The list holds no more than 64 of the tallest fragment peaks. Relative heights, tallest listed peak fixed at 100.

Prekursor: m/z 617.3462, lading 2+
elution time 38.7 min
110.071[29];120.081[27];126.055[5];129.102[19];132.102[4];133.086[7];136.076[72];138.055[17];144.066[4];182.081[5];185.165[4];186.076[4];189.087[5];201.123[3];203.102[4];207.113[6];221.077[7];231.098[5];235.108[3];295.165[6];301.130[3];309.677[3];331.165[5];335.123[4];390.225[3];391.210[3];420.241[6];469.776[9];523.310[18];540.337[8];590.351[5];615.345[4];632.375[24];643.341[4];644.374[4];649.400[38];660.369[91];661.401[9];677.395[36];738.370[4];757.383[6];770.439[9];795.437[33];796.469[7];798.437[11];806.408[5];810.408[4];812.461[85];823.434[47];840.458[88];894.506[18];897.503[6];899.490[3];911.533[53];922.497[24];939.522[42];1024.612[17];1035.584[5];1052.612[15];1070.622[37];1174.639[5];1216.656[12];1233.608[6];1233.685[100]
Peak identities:
m/z 182.081: y1
m/z 295.165: y2
m/z 540.337: b4
m/z 677.395: b5
m/z 840.458: b6
m/z 939.522: b7
m/z 1052.612: b8
m/z 523.310: b4-NH3
m/z 660.369: b5-NH3
m/z 823.434: b6-NH3
m/z 922.497: b7-NH3
m/z 1035.584: b8-NH3
m/z 649.400: a5
m/z 812.461: a6
m/z 911.533: a7
m/z 1024.612: a8
m/z 1233.685: precursor
m/z 301.130: HY internal
m/z 110.071: immonium H
m/z 136.076: immonium Y
Call: RRLNHYVLY (high, 99%)
Mods: none; Formula: C57H88N18O13; Calculated monoisotopic mass: 1232.6778 Da; Mass error: +0.0 ppm; Intensity explained: 68%; Backbone bonds with an ion: 5 of 8; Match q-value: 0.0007; Protein: 26S proteasome non-ATPase regulatory subunit 3 (PSMD3, O43242); Species: Homo sapiens; Order not fixed by the main ion series: R1-N4

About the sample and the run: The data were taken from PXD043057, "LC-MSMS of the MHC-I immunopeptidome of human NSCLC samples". The analysed material came from Homo sapiens. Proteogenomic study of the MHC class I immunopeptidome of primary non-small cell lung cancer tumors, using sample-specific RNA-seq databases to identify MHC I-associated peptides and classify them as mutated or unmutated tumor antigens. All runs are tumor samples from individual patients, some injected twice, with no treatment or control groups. Sample conditions: material: lung tumor tissue; clinical group: non-small cell lung carcinoma; extract: MHC class I immunoprecipitation (W6/32), eluted peptides. Data were acquired on peptides that had not been treated with a protease. MS used: orbitrap.